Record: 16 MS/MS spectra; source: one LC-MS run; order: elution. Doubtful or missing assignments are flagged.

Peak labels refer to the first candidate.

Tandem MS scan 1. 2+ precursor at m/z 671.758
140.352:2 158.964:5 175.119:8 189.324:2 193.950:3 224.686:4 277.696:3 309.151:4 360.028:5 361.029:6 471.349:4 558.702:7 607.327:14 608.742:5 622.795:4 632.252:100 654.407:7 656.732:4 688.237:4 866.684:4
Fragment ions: no ion series assigned
What it could be: no confident match

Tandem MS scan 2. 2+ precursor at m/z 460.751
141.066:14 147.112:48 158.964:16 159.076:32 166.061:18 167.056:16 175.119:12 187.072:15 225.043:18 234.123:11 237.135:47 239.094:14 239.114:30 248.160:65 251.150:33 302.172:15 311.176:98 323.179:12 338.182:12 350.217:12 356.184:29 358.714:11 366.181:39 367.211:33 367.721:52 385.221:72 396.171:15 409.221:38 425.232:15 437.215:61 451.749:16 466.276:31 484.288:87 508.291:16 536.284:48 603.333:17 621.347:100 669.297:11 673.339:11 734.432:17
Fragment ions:
147.112,y1
248.160,y2
385.221,y3
484.288,y4
621.347,y5
311.176,y5^2
734.432,y6
367.721,y6^2
425.232,y7^2
187.072,b2
437.215,b4
536.284,b5
673.339,b6
367.211,y3-18
466.276,y4-18
603.333,y5-18
302.172,y5-18^2
358.714,y6-18^2
159.076,a2
409.221,a4
508.291,a5
451.749,p-18^2
237.135,HV internal
239.114,HT internal
251.150,LH internal
338.182,VHT internal
350.217,LHV internal
What it could be:
1. ADLHVHTK - 99%
Formula: C40H65N13O12
Matched intensity: 82%
Stretches of unproven order: none

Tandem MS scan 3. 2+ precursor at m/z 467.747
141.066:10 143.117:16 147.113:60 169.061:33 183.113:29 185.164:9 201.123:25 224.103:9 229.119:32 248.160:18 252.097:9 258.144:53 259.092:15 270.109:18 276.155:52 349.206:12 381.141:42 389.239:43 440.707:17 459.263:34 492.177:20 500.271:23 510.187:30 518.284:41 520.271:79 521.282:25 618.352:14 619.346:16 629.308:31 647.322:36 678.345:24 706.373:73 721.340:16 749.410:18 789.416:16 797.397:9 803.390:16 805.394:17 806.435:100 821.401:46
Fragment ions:
147.113,y1
248.160,y2
349.206,y3
520.271,y5
619.346,y6
706.373,y7
821.401,y8
229.119,b2
803.390,y8-18
201.123,a2
What it could be:
1. LDSVGNTTK - 98%
Formula: C38H67N11O16
Matched intensity: 32%
Stretches of unproven order: G5-N6

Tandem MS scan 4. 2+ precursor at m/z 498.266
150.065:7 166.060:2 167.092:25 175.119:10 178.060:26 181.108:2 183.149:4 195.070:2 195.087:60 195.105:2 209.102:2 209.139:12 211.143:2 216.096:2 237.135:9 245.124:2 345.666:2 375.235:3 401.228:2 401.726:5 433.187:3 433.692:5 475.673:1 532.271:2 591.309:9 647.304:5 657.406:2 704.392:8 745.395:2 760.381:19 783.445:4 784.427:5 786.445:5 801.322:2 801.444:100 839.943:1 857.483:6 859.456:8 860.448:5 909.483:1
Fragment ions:
175.119,y1
375.235,y3
591.309,y5
704.392,y6
801.444,y7
401.228,y7^2
195.087,b2
245.124,y2-17
167.092,a2
183.149,PL-28 internal
211.143,PL internal
What it could be:
1. GHPLSELSR - 98%
Formula: C42H70N14O14
Matched intensity: 60%
Stretches of unproven order: G1-H2, S5-E6, L7-S8

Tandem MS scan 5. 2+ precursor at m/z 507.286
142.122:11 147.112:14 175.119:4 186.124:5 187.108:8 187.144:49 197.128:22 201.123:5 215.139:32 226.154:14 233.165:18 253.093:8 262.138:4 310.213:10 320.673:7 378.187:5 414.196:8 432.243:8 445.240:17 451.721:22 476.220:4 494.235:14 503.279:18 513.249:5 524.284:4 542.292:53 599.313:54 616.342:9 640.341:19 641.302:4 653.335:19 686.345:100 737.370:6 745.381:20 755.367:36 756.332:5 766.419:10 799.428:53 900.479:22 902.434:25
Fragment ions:
147.112,y1
445.240,y5
542.292,y6
599.313,y7
686.345,y8
799.428,y9
900.479,y10
215.139,b2
186.124,y2-18
187.108,y2-17
524.284,y6-18
197.128,b2-18
310.213,b3-18
187.144,a2
201.123,IS internal
What it could be:
1. ITISGPPGSGK - 99%
Formula: C44H76N12O15
Matched intensity: 60%
Stretches of unproven order: P7-G10

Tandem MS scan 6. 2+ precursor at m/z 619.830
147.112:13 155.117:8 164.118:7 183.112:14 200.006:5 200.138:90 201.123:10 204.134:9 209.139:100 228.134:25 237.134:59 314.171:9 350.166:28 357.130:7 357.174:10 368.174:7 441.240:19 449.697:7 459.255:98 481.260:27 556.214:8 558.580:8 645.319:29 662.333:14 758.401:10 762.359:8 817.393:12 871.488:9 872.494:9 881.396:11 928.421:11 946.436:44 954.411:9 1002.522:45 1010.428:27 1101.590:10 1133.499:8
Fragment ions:
147.112,y1
204.134,y2
459.255,y5
645.319,y7
758.401,y8
871.488,y9
1002.522,y10
1101.590,y11
237.134,b2
368.174,b3
481.260,b4
441.240,y5-18
350.166,b3-18
209.139,a2
872.494,y9 iso1
What it could be:
1. HVMLIGEPGTGK - 98%
Formula: C54H91N15O16S
Matched intensity: 57%
Stretches of unproven order: G6-E7, P8-T10

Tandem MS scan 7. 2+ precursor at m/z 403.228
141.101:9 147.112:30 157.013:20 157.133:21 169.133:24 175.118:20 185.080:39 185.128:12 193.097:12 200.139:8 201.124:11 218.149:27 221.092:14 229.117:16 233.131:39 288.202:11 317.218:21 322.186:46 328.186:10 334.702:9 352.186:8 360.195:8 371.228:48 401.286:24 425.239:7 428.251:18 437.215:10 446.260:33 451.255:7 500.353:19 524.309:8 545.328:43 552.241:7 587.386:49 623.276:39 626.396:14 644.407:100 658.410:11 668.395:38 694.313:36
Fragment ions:
147.112,y1
218.149,y2
317.218,y3
446.260,y4
545.328,y5
658.410,y6
360.195,b3
200.139,y2-18
201.124,y2-17
428.251,y4-18
425.239,b4-64
524.309,b5-64
233.131,a2
371.228,p-64^2
328.186,VEV internal
What it could be:
1. M(+15.99)LVEVAK - 75%
2. M(+15.99)IVEVAK - 20%

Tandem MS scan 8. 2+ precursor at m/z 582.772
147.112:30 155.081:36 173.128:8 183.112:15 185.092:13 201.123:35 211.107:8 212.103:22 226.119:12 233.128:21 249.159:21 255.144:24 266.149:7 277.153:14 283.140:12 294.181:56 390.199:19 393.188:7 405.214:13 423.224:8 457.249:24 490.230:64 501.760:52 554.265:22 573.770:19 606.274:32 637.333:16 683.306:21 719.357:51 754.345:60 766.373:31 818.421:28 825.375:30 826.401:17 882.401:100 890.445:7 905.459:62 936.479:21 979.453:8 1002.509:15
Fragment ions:
147.112,y1
294.181,y2
423.224,y3
554.265,y4
683.306,y5
754.345,y6
825.375,y7
882.401,y8
979.453,y9
490.230,y9^2
283.140,b4
277.153,y2-17
405.214,y3-18
393.188,b6-18
255.144,a4
573.770,p-18^2
155.081,GP internal
212.103,GPG internal
226.119,AGP internal
What it could be:
1. GAGPGAAEMEFK - 99%
Formula: C50H77N13O17S
Matched intensity: 53%
Stretches of unproven order: G1-G3

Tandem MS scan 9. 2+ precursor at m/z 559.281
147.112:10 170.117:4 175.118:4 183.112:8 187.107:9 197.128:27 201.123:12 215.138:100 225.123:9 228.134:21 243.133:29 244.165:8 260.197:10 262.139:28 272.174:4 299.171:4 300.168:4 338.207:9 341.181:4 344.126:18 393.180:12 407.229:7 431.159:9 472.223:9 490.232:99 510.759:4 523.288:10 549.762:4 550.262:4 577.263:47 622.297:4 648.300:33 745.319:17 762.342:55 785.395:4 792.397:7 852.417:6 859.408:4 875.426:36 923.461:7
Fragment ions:
147.112,y1
262.139,y2
393.180,y3
490.232,y4
577.263,y5
648.300,y6
762.342,y7
875.426,y8
243.133,b2
472.223,y4-18
745.319,y7-17
225.123,b2-18
338.207,b3-18
523.288,b5-18
215.138,a2
228.134,LN internal
299.171,LNA internal
344.126,PMD internal
431.159,SPMD internal
What it could be:
1. EILNASPMDK - 99%
Formula: C47H80N12O17S
Matched intensity: 79%
Stretches of unproven order: E1-I2

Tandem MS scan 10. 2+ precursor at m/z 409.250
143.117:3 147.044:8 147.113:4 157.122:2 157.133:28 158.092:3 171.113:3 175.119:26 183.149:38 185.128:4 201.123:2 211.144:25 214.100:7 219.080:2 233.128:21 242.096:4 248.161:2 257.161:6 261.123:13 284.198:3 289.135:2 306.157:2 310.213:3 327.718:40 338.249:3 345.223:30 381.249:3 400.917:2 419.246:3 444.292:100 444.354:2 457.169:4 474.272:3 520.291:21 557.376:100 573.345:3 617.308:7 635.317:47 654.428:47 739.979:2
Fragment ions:
175.119,y1
345.223,y3
444.292,y4
557.376,y5
654.428,y6
327.718,y6^2
261.123,b2
158.092,y1-17
257.161,y2-17
233.128,a2
143.117,VA-28 internal
171.113,VA internal
183.149,PL-28 internal
211.144,PL internal
284.198,LVA internal
310.213,PLV internal
381.249,PLVA internal
What it could be:
1. YPLVAVR - 90%
Formula: C39H64N10O9
Matched intensity: 74%
Stretches of unproven order: A5-V6

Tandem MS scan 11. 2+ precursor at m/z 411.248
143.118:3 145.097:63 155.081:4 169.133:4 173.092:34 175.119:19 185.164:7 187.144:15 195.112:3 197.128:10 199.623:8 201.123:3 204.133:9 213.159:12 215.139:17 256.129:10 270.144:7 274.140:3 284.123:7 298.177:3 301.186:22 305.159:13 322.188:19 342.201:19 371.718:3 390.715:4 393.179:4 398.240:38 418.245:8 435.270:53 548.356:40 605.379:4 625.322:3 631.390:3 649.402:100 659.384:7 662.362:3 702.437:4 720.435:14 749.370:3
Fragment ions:
175.119,y1
322.188,y2
435.270,y3
548.356,y4
649.402,y5
720.435,y6
173.092,b2
274.140,b3
305.159,y2-17
418.245,y3-17
631.390,y5-18
702.437,y6-18
155.081,b2-18
256.129,b3-18
145.097,a2
187.144,TL-28 internal
197.128,TL-18 internal
215.139,TL internal
What it could be:
1. TATLLFR - 99%
Formula: C38H64N10O10
Matched intensity: 71%
Stretches of unproven order: none

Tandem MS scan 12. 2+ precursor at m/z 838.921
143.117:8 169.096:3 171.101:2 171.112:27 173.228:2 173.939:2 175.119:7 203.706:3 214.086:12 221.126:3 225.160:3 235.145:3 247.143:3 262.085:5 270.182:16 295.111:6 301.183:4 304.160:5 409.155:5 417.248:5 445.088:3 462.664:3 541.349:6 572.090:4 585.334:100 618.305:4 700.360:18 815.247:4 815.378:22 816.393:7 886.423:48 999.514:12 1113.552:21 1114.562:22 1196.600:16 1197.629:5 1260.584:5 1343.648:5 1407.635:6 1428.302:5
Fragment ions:
175.119,y1
304.160,y2
585.334,y5
700.360,y6
815.378,y7
886.423,y8
999.514,y9
1113.552,y10
171.112,b2
270.182,b3
417.248,b4
1260.584,b12
1343.648,y12-64
143.117,a2
169.096,PA internal
247.143,VF internal
262.085,M(+15.99)N internal
295.111,FM(+15.99) internal
409.155,FM(+15.99)N internal
1114.562,y10 iso1
What it could be:
1. AVVFM(+15.99)NLADDPAIER - 99%
Formula: C73H117N19O24S
Matched intensity: 78%
Stretches of unproven order: A1-V2, P11-A12

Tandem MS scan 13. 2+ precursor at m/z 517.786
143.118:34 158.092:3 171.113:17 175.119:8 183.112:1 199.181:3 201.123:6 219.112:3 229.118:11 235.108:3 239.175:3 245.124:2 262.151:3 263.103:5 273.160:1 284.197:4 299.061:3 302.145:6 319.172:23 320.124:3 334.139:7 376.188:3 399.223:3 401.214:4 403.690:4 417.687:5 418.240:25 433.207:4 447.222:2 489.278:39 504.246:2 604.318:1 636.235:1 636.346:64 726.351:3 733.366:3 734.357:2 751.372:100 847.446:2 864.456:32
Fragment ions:
175.119,y1
262.151,y2
636.346,y5
751.372,y6
376.188,y6^2
864.456,y7
489.278,y8^2
171.113,b2
284.197,b3
399.223,b4
158.092,y1-17
245.124,y2-17
733.366,y6-18
143.118,a2
201.123,ID-28 internal
229.118,ID internal
235.108,FS internal
What it could be:
1. GIIDLNFSR - 98%
Formula: C46H75N13O14
Matched intensity: 74%
Stretches of unproven order: L5-F7

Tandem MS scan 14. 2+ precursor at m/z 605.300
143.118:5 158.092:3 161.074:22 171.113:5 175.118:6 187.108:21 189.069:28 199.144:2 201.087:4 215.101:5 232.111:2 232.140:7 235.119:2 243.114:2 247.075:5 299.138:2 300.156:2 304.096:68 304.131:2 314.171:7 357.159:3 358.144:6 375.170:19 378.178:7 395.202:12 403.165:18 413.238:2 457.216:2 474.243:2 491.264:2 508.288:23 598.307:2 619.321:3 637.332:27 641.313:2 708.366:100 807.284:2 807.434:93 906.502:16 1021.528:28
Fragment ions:
175.118,y1
708.366,y5
807.434,y6
906.502,y7
304.096,b2
403.165,b3
158.092,y1-17
375.170,a3
199.144,VV internal
What it could be:
1. (+42.01)-M(+15.99)NVVEQIYR - 60%

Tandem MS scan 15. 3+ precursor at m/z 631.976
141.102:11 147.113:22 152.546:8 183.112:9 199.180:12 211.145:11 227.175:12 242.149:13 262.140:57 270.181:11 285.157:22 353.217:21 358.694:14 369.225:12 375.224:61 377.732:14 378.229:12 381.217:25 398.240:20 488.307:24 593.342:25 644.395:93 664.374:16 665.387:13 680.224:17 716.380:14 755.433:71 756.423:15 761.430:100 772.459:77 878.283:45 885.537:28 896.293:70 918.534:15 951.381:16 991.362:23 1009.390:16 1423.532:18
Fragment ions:
147.113,y1
262.140,y2
375.224,y3
488.307,y4
644.395,y6
772.459,y7
885.537,y8
680.224,b7
896.293,b9
1009.390,b10
755.433,y7-17
377.732,y7-18^2
878.283,b9-18
991.362,b10-18
199.180,LI-28 internal
227.175,LI internal
242.149,IQ internal
270.181,GVI internal
285.157,QGV internal
398.240,IQGV internal
What it could be:
1. TGGSM(+15.99)DDSELIQGVIIDK - 99%
Formula: C78H132N20O32S
Matched intensity: 67%
Stretches of unproven order: T1-D7, S8-E9, G13-V14

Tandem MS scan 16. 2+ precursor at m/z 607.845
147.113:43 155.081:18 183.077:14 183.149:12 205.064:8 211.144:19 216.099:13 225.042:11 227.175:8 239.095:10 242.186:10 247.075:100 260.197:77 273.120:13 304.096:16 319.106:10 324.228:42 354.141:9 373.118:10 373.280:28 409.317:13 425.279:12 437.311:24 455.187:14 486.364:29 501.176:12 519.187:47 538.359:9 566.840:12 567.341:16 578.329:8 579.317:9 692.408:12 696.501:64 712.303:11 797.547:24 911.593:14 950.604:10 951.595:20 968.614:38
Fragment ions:
147.113,y1
260.197,y2
373.280,y3
486.364,y4
696.501,y6
797.547,y7
911.593,y8
968.614,y9
247.075,b2
304.096,b3
519.187,b5
242.186,y2-18
950.604,y9-18
951.595,y9-17
183.077,b2-64
354.141,b4-64
455.187,b5-64
501.176,b5-18
712.303,b7-17
183.149,PI-28 internal
205.064,M(+15.99)G internal
211.144,PI internal
216.099,NT internal
227.175,IL internal
273.120,GNT internal
319.106,M(+15.99)GN internal
324.228,PIL internal
425.279,TPIL internal
437.311,PILI internal
What it could be:
1. (+42.01)-GM(+15.99)GNTPILILK - 99%
Formula: C54H95N13O16S
Matched intensity: 85%
Stretches of unproven order: G1-M2, P6-I7

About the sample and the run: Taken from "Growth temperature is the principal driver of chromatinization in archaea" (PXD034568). The study asks what drives the large variation in nucleoid-associated protein (NAP) abundance across archaea, combining phylogenomics with quantitative proteomics. This deposit holds whole-cell extract proteomes of Methanomassiliicoccus luminyensis, used to measure relative NAP investment as a fraction of total protein. Anaerobic 10-day cultures pelleted; PreOmics iST kit lysis, sonication, Trypsin/LysC digestion; 100 µg loaded. Label-free DDA on Q Exactive with nano- or micro-flow C18 LC, positive mode, HCD top-12/top-10. The sample: organism: Methanomassiliicoccus luminyensis; strain: DSM 25720; material: cells; extract: whole cell extract; time: 10 days growth. Proteins were proteolysed with trypsin. Instrument: Q Exactive (fragmentation by HCD).